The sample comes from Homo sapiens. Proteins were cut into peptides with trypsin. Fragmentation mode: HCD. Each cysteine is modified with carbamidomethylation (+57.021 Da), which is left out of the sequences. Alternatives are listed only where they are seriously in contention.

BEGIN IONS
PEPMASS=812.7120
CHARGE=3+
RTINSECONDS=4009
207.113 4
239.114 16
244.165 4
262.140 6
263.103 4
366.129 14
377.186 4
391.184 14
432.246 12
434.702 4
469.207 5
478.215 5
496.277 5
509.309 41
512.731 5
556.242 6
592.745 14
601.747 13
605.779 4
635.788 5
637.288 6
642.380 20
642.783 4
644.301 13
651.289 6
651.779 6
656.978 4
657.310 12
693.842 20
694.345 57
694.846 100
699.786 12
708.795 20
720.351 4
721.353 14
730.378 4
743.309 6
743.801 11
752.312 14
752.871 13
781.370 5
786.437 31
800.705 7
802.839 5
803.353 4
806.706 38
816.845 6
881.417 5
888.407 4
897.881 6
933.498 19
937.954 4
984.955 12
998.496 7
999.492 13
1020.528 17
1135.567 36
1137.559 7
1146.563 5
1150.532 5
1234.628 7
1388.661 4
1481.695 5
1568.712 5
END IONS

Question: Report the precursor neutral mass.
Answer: From (m/z − 1.00728) × 3 we get 2435.114 Da.

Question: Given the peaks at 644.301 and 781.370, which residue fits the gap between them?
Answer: That is a gap of 137.069, so it matches histidine (H) (residue mass 137.059).

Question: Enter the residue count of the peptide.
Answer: The peptide has 22 residues.

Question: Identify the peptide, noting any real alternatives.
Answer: HTEYLHSSSCVDSFGSPLGLDK - firm, 99%

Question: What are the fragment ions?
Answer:
mz,ion
806.706,precursor-H2O+++
1135.567,y11
786.437,y8
708.795,b12++
642.380,y6
933.498,y9
1020.528,y10
239.114,b2
752.312,b13++
391.184,b6++
592.745,b10-H2O++
644.301,b5
601.747,b10++
432.246,y4
699.786,b12-H2O++
1234.628,y12
897.881,b16++
262.140,y2
651.289,b11++
743.309,b13-H2O++
816.845,b14-H2O++
496.277,PLGLD internal
512.731,b9-H2O++
781.370,b6
1568.712,y15
478.215,b8++
1481.695,y14
469.207,b8-H2O++
434.702,b7++
888.407,y17-NH3++

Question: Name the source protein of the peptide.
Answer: Zinc finger protein 644 (ZNF644, Q9H582), residues 604 to 625.

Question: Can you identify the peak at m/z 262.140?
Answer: At m/z 262.140 the ion is y2, which denotes the last 2 residues (DK), charge 1+.

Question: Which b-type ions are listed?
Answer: b2, b5, b6, b7, b8, b10, b11, b12, b13 and b16.